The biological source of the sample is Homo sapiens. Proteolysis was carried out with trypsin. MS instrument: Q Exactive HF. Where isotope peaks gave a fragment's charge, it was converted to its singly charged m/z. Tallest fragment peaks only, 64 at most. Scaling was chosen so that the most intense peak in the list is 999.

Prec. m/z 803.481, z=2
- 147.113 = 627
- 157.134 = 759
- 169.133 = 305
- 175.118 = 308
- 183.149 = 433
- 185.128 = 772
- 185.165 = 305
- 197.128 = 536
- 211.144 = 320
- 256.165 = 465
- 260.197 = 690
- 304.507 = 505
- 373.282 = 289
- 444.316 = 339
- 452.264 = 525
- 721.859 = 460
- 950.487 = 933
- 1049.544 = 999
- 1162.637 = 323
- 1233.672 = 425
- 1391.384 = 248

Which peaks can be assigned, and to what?
147.11,y1 +K
260.20,y2 +L
373.28,y3 +L
444.32,y4 +A
185.13,b2 +AL
950.49,b9
1049.54,b10 +V
1162.64,b11 +L
1233.67,b12 +A
157.13,a2

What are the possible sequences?
ALTGHLEEVVLALLK
Chance of being right: 0.99